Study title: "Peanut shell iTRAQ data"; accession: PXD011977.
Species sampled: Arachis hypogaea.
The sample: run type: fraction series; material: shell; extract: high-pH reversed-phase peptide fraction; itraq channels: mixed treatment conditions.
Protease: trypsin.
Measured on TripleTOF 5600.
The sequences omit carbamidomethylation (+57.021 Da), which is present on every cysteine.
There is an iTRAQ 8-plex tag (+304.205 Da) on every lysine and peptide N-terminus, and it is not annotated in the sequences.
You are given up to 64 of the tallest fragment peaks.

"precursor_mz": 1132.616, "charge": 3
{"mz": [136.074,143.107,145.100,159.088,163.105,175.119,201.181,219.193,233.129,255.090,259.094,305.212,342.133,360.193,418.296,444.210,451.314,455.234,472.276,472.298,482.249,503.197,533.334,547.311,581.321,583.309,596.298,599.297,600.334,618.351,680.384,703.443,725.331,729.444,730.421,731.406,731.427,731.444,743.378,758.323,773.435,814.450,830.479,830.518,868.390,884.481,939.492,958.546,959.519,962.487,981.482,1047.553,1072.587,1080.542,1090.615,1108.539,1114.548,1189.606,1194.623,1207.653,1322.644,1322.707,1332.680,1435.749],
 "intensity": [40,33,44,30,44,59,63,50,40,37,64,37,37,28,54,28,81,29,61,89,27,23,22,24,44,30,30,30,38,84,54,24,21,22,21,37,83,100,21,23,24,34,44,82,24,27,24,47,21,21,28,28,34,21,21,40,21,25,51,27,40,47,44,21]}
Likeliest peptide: NQALVQMQDVASAVNSLQFYANVQPSIR
Estimated confidence: probable, 90%
Modified residues: only the fixed ones | Chemical formula: C141[13C]7H239N42[15N]O46S | Bonds covered: 13 of 27 | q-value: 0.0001 | Neutral mass: 3394.826 Da | Residues the ladder does not order: N1-Q2, M7-D9, V10-S16, A21-Q24, P25-I27
Fragment matches: 136.074 imm Y; 175.119 y_1; 305.212 whole tag; 472.276 y_4; 547.311 b_2; 583.309 y_5-NH3; 600.334 b_3-H2O; 618.351 b_3; 731.427 b_4; 830.518 b_5; 884.481 y_8; 958.546 b_6; 1047.553 y_9; 1072.587 b_7-NH3; 1194.623 y_10; 1322.707 y_11; 1332.680 b_9; 1435.749 y_12